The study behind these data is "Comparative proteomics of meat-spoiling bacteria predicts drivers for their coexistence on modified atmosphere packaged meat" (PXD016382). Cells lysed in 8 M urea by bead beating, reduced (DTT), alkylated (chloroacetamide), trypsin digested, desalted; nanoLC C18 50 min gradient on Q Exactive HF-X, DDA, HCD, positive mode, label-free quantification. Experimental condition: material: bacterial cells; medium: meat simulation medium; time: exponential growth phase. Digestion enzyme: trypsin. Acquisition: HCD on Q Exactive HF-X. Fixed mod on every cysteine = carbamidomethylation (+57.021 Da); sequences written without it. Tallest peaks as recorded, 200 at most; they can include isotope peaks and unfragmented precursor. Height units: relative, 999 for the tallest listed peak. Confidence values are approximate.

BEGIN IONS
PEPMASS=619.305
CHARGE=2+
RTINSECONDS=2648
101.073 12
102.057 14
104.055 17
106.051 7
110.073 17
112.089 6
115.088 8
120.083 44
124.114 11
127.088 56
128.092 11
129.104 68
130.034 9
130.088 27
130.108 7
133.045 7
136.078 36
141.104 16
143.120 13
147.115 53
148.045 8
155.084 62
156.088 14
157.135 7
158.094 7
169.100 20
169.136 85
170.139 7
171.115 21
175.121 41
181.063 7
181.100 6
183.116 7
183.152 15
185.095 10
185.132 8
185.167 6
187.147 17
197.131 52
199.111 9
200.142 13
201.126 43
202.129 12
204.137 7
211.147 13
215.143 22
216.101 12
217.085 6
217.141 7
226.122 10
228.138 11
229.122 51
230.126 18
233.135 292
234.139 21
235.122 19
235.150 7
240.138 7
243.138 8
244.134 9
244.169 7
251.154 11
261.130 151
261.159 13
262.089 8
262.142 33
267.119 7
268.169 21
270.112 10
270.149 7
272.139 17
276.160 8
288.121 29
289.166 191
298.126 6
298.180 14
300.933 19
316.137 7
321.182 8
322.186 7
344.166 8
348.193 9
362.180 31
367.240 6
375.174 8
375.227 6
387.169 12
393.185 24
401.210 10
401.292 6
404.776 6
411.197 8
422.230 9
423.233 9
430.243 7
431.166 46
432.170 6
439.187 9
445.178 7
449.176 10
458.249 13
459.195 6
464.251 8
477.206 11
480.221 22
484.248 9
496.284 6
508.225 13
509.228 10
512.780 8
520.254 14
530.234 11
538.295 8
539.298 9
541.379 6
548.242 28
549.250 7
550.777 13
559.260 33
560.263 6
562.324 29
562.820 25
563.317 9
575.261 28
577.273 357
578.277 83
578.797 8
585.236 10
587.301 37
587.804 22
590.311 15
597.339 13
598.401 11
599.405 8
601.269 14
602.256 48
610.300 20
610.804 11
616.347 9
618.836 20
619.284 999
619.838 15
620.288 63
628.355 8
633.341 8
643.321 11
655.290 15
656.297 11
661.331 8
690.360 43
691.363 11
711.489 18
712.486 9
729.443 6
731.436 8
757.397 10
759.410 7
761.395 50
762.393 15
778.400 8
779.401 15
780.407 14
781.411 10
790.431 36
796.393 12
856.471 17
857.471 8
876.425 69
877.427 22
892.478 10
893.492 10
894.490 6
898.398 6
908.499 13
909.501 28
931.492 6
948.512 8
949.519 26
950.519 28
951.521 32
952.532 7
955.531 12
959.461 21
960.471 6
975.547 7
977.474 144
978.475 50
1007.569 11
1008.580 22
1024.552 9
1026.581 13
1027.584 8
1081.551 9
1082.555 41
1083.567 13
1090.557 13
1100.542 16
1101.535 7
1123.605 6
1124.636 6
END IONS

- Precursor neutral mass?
  The m/z less the proton mass (1.00728), all multiplied by 2, is 1236.595 Da.

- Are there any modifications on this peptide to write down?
  Yes, the following: oxidation on M1.

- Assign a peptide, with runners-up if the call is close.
  M[Oxidation]LTDAIPSMDK
Posterior probability: 0.99
Alternative assignments: none found

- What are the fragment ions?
  imm(M) = 104.06 | y1-H2O = 129.10 | y1-NH3 = 130.09 | y1-H2O M+1 = 130.11 | y1 = 147.12 | internal-AI-CO = 157.14 | internal-IP-CO = 183.15 | internal-PS = 185.10 | internal-AI = 185.13 | internal-LT-CO = 187.15 | b2-CH4SO = 197.13 | internal-IP = 211.15 | internal-LT = 215.14 | internal-TD = 217.09 | a2 = 233.14 | a2 M+1 = 234.14 | y2-H2O = 244.13 | b2 = 261.13 | y2 = 262.14 | internal-TDA-H2O = 270.11 | internal-TDA = 288.12 | internal-PSM-H2O = 298.13 | b3-CH4SO = 298.18 | internal-PSM = 316.14 | b3-H2O = 344.17 | b3 = 362.18 | y3-H2O = 375.17 | y3 = 393.19 | internal-LTDA = 401.21 | internal-PSMD = 431.17 | internal-PSMD M+1 = 432.17 | b4-H2O = 459.20 | b4 = 477.21 | y4 = 480.22 | b5-CH4SO = 484.25 | a5 = 520.25 | b5-H2O = 530.23 | b5 = 548.24 | b5 M+1 = 549.25 | y5-H2O = 559.26 | y5-H2O M+1 = 560.26 | y5 = 577.27 | y5 M+1 = 578.28 | parent-CH4SO++ = 587.30 | parent-CH4SO++ M+1 = 587.80 | parent-H2O++ = 610.30 | parent-H2O++ M+1 = 610.80 | a6 = 633.34 | b6-H2O = 643.32 | b6 = 661.33 | y6 = 690.36 | y6 M+1 = 691.36 | y7 = 761.40 | y7 M+1 = 762.39 | y8 = 876.43 | y8 M+1 = 877.43 | y9-H2O = 959.46 | y9-H2O M+1 = 960.47 | y9 = 977.47 | y9 M+1 = 978.48 | y10 = 1090.56
Likely also present: KVTLVGLGSTNQFCSNK (3+, m/z 618.33): y2 = 261.16 | y3 = 348.19 | y4 = 508.23 | b5 = 541.38 | b6 = 598.40 | b7 = 711.49